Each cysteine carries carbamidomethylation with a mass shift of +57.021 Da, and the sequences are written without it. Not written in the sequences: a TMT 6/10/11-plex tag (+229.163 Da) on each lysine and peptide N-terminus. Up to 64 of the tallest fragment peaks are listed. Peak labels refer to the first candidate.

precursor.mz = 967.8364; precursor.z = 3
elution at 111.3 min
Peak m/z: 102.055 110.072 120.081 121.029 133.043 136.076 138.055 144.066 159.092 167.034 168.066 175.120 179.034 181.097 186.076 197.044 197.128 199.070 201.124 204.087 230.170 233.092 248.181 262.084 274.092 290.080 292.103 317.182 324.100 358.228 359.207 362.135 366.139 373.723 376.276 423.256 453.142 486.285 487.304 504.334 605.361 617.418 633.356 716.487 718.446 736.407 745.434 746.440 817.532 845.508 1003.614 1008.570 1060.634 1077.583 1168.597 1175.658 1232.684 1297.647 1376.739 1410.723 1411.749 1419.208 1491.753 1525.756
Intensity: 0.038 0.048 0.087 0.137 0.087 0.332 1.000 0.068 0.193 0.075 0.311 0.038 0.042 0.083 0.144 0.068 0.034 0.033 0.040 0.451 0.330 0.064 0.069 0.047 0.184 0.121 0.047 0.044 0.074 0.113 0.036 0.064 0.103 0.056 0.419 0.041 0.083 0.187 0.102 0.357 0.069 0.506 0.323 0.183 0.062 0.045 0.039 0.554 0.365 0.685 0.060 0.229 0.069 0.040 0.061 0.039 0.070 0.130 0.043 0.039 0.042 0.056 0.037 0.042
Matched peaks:
376.276  y1
504.334  y2
617.418  y3
716.487  y4
817.532  y5
1003.614  y6
1060.634  y7
1175.658  y8
1232.684  y9
1376.739  y11
1491.753  y12
358.228  b1
486.285  b2
633.356  b3
746.440  b4
845.508  b5
1008.570  b6
1168.597  b7
1297.647  b8
1410.723  b9
1525.756  b10
487.304  y2-NH3
605.361  a3
718.446  a4
201.124  int(TV)
262.084  int(CE-CO)
290.080  int(CE)
324.100  int(YC)
453.142  int(YCE)
102.055  immonium E
120.081  immonium F
133.043  immonium C(cam)
136.076  immonium Y
159.092  immonium W
230.170  tag ion
Best candidate: QQFLVYCEIDGSGN[Deamidated]GWTVLQK
Estimated probability: 99%
Chemical formula: C125[13C]8H203N29[15N]2O39S
Intensity explained: 64%
Cleavages seen: 19 of 20
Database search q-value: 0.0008
Order taken from the database: G11-S12

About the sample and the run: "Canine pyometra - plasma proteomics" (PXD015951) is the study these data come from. This one is from Canis lupus familiaris. Experimental condition: material: blood plasma. Enzymatic digestion was performed using trypsin. Acquisition was done on Q Exactive Plus.